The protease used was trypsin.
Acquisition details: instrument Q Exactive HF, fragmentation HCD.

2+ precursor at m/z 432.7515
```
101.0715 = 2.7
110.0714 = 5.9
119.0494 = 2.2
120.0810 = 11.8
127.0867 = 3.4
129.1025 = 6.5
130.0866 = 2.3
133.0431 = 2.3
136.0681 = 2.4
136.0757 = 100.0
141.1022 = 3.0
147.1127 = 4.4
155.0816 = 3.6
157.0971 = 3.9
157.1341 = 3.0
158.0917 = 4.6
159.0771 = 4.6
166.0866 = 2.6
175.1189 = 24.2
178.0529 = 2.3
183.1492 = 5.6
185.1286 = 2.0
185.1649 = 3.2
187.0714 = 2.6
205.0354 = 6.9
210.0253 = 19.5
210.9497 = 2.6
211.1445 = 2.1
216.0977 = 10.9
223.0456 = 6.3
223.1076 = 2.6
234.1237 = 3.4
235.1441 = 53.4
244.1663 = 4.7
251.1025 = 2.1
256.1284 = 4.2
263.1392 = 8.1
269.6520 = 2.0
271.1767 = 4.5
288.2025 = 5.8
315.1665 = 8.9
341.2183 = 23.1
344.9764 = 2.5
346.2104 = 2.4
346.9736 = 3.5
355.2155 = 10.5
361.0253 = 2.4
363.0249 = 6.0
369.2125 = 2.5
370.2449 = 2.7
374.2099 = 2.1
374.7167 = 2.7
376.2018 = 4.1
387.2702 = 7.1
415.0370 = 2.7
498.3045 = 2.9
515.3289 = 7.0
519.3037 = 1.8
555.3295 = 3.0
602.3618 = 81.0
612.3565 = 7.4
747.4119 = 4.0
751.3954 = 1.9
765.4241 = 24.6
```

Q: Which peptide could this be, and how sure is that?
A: VYSQVLR
Match probability: 99%

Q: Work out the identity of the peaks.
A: 175.1189 = y1; 288.2025 = y2; 387.2702 = y3; 515.3289 = y4; 602.3618 = y5; 765.4241 = y6; 263.1392 = b2; 158.0917 = y1-NH3; 271.1767 = y2-NH3; 370.2449 = y3-NH3; 498.3045 = y4-NH3; 747.4119 = y6-H2O; 374.2099 = y6-H2O²⁺; 235.1441 = a2; 216.0977 = internal-SQ; 223.1076 = internal-YS-CO; 251.1025 = internal-YS; 315.1665 = internal-SQV; 341.2183 = internal-QVL; 101.0715 = immonium Q; 136.0757 = immonium Y

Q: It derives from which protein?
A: Cilia- and flagella-associated protein 221 homolog (CFAP221, A8J6X7), residues 132 to 138 (not unique: other genes encoding it, 2).

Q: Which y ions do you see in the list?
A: y1, y2, y3, y4, y5 and y6.

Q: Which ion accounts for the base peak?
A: Identity of m/z 136.0757: immonium Y - the immonium ion of tyrosine.